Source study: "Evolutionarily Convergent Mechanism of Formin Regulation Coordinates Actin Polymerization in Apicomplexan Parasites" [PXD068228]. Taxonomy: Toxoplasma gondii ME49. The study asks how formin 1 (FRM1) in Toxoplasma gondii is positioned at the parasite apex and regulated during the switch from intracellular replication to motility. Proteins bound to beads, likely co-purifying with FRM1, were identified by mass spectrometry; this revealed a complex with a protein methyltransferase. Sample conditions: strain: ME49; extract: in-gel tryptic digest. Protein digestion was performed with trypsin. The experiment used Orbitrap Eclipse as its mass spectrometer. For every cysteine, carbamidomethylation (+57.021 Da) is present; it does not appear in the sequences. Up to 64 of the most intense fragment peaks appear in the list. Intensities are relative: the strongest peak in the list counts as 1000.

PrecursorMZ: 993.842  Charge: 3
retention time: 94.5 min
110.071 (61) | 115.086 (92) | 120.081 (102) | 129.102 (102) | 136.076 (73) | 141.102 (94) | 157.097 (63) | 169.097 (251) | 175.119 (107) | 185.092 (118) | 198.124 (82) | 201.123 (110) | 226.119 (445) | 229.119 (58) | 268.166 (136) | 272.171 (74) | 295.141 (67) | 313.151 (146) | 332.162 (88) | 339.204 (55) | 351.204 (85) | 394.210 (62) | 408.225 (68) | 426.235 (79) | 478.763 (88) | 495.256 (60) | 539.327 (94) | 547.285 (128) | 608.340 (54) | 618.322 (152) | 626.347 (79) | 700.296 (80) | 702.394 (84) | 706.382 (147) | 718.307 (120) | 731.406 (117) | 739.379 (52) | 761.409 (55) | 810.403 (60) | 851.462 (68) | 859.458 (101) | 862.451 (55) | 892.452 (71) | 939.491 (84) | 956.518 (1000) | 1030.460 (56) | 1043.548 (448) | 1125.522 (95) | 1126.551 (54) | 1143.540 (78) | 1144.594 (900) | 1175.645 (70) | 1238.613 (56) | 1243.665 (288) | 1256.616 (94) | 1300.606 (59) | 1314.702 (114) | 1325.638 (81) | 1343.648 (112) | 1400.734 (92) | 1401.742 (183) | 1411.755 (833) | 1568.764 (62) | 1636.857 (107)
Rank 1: DSPSPFSPQSILSPQPAVTSPQLASTSPR
Match probability: 0.99
Close rivals: none in contention
Modified residues: none
Theoretical neutral mass: 2978.4985 Da
Bond coverage: 16 of 28
Taxon: Toxoplasma gondii
Residues the ladder does not order: D1-S7, P8-I11, P14-Q15, S25-S27
Fragment matches: Imm-F = 120.08, internal-PA-CO = 141.10, internal-SP-CO = 157.10, internal-PA = 169.10, y1 = 175.12, internal-SP = 185.09, internal-PQ-CO = 198.12, internal-SI = 201.12, internal-PQ = 226.12, internal-PAV = 268.17, y2 = 272.17, internal-SPQ-H2O = 295.14, internal-SPQ = 313.15, internal-SPF = 332.16, internal-PQL = 339.20, internal-PQPA = 394.21, internal-PQSI = 426.24, y9^2 = 478.76, y5 = 547.29, y6 = 618.32, internal-PQSILS = 626.35, b7-H2O = 700.30, y14^2 = 706.38, b7 = 718.31, y7 = 731.41, y15-H2O^2 = 761.41, y8 = 859.46, y17^2 = 862.45, y9-NH3 = 939.49, y9 = 956.52, y10 = 1043.55, b11-H2O = 1125.52, b11 = 1143.54, y11 = 1144.59, b12-H2O = 1238.61, y12 = 1243.67, b12 = 1256.62, y13 = 1314.70, b13-H2O = 1325.64, b13 = 1343.65, y14 = 1411.76, b15 = 1568.76, y16 = 1636.86